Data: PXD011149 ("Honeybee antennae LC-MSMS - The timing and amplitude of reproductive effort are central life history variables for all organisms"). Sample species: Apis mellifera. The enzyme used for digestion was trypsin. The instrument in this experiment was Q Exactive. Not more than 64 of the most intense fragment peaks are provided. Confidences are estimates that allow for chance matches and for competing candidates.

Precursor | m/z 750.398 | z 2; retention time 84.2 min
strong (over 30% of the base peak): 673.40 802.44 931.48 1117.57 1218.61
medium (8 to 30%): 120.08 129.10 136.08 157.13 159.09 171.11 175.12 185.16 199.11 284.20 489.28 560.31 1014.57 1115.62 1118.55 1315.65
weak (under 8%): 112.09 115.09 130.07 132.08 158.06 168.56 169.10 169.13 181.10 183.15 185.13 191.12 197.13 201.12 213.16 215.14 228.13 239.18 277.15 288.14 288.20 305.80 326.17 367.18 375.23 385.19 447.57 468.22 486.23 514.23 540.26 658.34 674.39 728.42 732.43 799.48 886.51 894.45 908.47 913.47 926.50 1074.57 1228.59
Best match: LAPTWEELANSLR
Posterior probability: 0.99
Runners-up: none in contention
Modifications: none; Matched intensity: 69%; Cleavages seen: 11 of 12; Species: Apis mellifera; Neutral mass: 1498.781 Da
Fragment matches: y_1 = 175.12 | y_2 = 288.20 | y_3 = 375.23 | y_4 = 489.28 | y_5 = 560.31 | y_6 = 673.40 | y_7 = 802.44 | y_8 = 931.48 | y_9 = 1117.57 | y_10 = 1218.61 | y_11 = 1315.65 | y_11^2+ = 658.34 | b_2 = 185.13 | y_8-H2O = 913.47 | a_2 = 157.13 | internal AP = 169.10 | internal PT-CO = 171.11 | internal PT-H2O = 181.10 | internal PT = 199.11 | internal SL = 201.12 | internal TW = 288.14 | internal PTWE = 514.23 | immonium R-NH3 = 112.09 | immonium W = 159.09